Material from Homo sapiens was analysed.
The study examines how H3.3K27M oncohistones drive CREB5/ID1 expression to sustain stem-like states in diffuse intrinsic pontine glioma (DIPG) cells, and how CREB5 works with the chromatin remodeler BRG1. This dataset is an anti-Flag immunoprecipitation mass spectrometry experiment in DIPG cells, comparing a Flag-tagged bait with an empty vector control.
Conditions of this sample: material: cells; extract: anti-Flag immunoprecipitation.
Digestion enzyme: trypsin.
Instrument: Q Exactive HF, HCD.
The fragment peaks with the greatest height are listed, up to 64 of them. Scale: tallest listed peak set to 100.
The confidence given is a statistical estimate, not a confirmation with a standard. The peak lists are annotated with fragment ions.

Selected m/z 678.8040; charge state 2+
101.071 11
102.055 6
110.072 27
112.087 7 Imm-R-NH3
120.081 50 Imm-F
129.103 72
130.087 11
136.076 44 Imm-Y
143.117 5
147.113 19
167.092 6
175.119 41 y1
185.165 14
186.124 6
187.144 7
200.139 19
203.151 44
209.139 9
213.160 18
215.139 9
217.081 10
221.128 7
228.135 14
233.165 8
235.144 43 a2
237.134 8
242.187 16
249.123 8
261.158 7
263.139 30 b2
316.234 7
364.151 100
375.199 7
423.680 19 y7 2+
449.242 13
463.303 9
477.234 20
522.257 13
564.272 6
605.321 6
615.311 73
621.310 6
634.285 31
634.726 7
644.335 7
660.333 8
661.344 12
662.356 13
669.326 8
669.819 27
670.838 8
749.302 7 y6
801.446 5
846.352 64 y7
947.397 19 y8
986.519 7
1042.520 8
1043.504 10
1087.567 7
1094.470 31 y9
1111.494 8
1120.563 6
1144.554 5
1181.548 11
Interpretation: YVFTPDGNC(+71.04)NR
Assignment confidence: leaning
Observed mass: 1355.593 Da